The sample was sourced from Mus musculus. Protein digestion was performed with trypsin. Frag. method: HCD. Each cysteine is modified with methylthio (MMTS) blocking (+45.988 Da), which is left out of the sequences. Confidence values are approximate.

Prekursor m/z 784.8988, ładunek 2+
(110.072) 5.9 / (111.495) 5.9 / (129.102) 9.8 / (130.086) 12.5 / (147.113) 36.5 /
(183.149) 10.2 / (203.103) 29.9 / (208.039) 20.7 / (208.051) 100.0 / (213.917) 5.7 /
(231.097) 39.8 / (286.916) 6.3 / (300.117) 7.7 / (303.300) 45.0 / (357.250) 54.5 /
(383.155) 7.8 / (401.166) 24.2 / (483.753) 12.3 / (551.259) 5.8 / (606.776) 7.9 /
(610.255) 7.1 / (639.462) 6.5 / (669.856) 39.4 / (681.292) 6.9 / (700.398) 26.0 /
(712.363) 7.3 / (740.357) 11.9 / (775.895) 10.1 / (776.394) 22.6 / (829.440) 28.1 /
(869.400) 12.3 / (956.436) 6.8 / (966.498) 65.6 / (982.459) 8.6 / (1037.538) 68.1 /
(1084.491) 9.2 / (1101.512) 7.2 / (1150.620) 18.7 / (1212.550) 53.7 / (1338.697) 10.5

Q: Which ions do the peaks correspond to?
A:
1037.538: y9
966.498: y8
357.250: y3
1212.550: b11
231.097: b2
669.856: y12^2
147.113: y1
203.103: a2
829.440: y7
700.398: y6
401.166: b4-18
1150.620: y10
130.086: y1-17
483.753: y8^2
869.400: b8
740.357: b7
1338.697: y12
775.895: precursor-18^2
129.102: y1-18
1084.491: b10
606.776: b11^2
300.117: b3-18
712.363: a7
956.436: b9
110.072: imm. H

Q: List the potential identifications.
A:
  TESTLAHESQQPIK [99%]

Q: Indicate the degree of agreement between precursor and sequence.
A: Error -0.7 ppm vs. calculated m/z 784.8994.

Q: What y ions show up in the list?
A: y1, y3, y6, y7, y8, y9, y10 and y12.

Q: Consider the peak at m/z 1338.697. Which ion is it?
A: That's y12 at m/z 1338.697, in other words the last 12 residues (STLAHESQQPIK), charge 1+.

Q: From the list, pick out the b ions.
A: b2, b7, b8, b9, b10 and b11.